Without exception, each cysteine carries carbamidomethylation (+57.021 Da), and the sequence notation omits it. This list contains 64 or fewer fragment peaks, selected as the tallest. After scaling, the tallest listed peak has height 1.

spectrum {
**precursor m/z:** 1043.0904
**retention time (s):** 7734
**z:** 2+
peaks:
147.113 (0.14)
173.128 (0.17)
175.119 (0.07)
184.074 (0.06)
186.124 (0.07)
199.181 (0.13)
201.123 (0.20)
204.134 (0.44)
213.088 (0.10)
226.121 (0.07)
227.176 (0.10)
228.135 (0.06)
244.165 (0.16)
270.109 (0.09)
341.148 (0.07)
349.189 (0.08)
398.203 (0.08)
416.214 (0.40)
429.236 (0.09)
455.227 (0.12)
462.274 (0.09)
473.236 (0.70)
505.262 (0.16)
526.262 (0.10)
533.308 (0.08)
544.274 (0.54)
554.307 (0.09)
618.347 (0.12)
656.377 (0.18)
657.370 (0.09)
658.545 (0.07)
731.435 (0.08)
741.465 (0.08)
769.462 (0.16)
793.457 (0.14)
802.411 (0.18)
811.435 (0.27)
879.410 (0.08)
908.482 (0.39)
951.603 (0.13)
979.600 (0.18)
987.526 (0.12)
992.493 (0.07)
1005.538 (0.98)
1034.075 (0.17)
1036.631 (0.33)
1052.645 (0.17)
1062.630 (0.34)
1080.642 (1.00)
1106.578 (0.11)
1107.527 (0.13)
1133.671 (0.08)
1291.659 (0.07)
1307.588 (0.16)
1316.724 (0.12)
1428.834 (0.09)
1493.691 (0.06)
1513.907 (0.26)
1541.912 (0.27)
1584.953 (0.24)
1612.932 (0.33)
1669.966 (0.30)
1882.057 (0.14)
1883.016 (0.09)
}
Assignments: 147.113 is y1, 186.124 is y2-18, 199.181 is a2, 204.134 is y2, 213.088 is PD internal, 226.121 is AGP internal, 227.176 is b2, 270.109 is GPD internal, 341.148 is AGPD internal, 349.189 is PPPG internal, 398.203 is y4-18, 416.214 is y4, 455.227 is y5-18, 462.274 is PPPGI internal, 473.236 is y5, 526.262 is y6-18, 533.308 is PPPGIA internal, 544.274 is y6, 656.377 is b6, 741.465 is a7, 769.462 is b7, 793.457 is y16^2, 811.435 is y9, 908.482 is y10, 951.603 is a9, 979.600 is b9, 987.526 is y11-18, 1005.538 is y11, 1034.075 is prec-18^2, 1052.645 is a10, 1062.630 is b10-18, 1080.642 is b10, 1106.578 is y12, 1316.724 is y14, 1428.834 is b14, 1513.907 is a15, 1541.912 is b15, 1584.953 is a16, 1612.932 is b16, 1669.966 is b17, 1882.057 is b19
Candidate sequences:
1. LLASDRLPITPPPGIAGPDGK	high
Chemical formula: C94H157N25O28
Calculated mass: 2084.1630 Da
Intensity explained: 78%
Cleavages seen: 14 of 20
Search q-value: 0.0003
Taxon: Caenorhabditis elegans
Apparently also in the isolation window: SILDYSVEADITSQEATDK [z=2] - 201.123 is b2, 429.236 is b4, 879.410 is y8, 992.493 is y9, 1493.691 is y14

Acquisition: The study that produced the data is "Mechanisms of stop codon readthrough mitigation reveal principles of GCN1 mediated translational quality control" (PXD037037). The study covers Caenorhabditis elegans and Homo sapiens. The proteins had been digested by trypsin. The instrument was Q Exactive HF, and the fragmentation method was HCD.